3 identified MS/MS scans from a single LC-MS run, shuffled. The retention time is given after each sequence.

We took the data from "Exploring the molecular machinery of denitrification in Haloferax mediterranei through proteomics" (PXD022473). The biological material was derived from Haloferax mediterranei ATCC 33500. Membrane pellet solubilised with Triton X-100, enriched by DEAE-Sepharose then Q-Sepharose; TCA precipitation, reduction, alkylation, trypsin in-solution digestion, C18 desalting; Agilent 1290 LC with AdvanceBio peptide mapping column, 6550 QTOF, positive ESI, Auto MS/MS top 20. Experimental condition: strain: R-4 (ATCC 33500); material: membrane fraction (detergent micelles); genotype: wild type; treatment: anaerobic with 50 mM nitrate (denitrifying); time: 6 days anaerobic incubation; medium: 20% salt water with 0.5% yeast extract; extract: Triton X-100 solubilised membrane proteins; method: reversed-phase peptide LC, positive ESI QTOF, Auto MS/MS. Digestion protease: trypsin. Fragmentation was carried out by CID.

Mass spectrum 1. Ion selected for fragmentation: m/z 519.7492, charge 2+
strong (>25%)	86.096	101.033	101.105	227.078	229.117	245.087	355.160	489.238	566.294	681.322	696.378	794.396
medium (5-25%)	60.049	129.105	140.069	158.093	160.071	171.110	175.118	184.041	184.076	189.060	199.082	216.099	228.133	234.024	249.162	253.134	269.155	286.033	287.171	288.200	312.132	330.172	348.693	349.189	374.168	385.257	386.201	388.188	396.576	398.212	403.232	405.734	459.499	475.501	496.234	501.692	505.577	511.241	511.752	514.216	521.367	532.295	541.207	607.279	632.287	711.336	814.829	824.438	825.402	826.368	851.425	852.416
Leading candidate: [Carbamyl]-GSGIDYDLR
P(correct): 90%
Also possible: nothing close
Peak assignments: 175.118 y1; 288.200 y2; 403.232 y3; 566.294 y4; 681.322 y5; 794.396 y6; 851.425 y7; 101.033 b1; 245.087 b3; 158.093 y1-NH3; 386.201 y3-NH3; 227.078 b3-H2O; 160.071 a2; 511.241 precursor-NH3^2; 86.096 imm. L/I
tR = 46.7 min

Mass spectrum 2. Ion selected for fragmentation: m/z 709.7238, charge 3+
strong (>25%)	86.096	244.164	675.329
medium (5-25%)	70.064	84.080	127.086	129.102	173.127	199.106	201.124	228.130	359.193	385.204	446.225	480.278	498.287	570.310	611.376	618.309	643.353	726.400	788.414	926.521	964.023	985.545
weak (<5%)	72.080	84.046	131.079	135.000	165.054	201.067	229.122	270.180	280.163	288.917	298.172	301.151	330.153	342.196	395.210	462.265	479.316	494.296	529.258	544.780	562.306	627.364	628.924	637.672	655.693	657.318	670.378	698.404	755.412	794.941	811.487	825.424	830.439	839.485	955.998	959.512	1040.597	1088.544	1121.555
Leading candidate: LSPTVSIIDIEK[Carbamyl]LGTASDPK
P(correct): 90%
Also possible: nothing close
Peak assignments: 244.164 y2; 359.193 y3; 446.225 y4; 618.309 y6; 675.329 y7; 788.414 y8; 959.512 y9; 1088.544 y10; 544.780 y10^2; 964.023 y18^2; 201.124 b2; 298.172 b3; 498.287 b5; 698.404 b7; 811.487 b8; 926.521 b9; 670.378 b12^2; 129.102 y1-H2O; 301.151 y6-NH3^2; 657.318 y7-H2O; 280.163 b3-H2O; 480.278 b5-H2O; 173.127 a2; 270.180 a3; 199.106 internal PT; 385.204 internal SPTV; 529.258 internal DIEK[Carbamyl]; 611.376 internal PTVSII; 70.064 imm. P; 72.080 imm. V; 84.046 imm. E-H2O; 84.080 imm. K-NH3; 86.096 imm. L/I
tR = 94.7 min

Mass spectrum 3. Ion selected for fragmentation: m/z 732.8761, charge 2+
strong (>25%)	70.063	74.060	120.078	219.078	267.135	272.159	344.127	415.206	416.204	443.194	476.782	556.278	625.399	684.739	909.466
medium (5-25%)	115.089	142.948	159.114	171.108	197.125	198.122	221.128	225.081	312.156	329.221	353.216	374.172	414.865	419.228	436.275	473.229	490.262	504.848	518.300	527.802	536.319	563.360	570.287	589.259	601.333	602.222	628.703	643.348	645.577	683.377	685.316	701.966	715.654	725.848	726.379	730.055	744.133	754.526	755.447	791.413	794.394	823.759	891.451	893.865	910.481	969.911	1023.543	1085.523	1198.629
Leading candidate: DMPVLPEFVGLTF
P(correct): 99%
Also possible: nothing close
Peak assignments: 267.135 y2; 683.377 y6; 909.466 y8; 344.127 b3; 443.194 b4; 556.278 b5; 1085.523 b10; 1198.629 b11; 419.228 y4-H2O; 518.300 y5-H2O; 794.394 y7-H2O; 891.451 y8-H2O; 219.078 a2; 272.159 internal GLT; 374.172 internal PEF; 643.348 internal PEFVGL; 70.063 imm. P; 74.060 imm. T; 120.078 imm. F
tR = 126.3 min